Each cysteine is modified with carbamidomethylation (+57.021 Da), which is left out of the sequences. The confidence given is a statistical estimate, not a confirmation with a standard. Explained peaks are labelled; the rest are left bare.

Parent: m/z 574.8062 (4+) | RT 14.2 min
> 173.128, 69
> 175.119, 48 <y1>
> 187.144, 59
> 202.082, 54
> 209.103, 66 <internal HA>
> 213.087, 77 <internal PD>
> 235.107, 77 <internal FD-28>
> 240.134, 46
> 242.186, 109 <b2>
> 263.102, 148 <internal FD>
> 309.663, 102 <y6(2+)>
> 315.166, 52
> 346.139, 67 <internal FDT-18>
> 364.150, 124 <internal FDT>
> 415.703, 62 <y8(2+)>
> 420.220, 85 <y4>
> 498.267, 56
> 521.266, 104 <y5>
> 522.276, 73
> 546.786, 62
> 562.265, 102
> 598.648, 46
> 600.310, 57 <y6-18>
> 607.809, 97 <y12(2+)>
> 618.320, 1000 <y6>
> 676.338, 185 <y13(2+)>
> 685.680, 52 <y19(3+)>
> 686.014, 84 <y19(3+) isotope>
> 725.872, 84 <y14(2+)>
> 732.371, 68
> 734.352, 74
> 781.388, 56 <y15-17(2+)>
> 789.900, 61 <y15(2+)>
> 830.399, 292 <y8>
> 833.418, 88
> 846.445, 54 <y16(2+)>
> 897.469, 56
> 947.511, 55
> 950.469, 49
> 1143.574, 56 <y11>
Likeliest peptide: LKFDTLQVHAGQKPDPTTGSR
ID confidence: very high, 99%
Monoisotopic mass: 2295.1971 Da
Mass error: -0.6 ppm
Explained intensity: 76%
Bond coverage: 12 of 20
Protein's organism: Acetivibrio thermocellus
Observed mass: 2295.196 Da
Looks chimeric with: NSLTGLPM(+15.99)GGGK, charge 2, m/z 574.29; its peaks: b2 at 202.082 | b3 at 315.166 | y6 at 562.265 | y8 at 732.371 | y9 at 833.418

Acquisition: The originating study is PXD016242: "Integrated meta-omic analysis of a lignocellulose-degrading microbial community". Sample conditions: organism: SEM1b microbial consortium (Ruminiclostridium thermocellum, Coprothermobacter proteolyticus, Methanothermobacter thermautotrophicus and others); material: cells from culture; medium: spruce cellulose medium; time: 13 h. Enzymatic digestion was performed using trypsin. Instrument used: Q Exactive. Fragmentation used: HCD.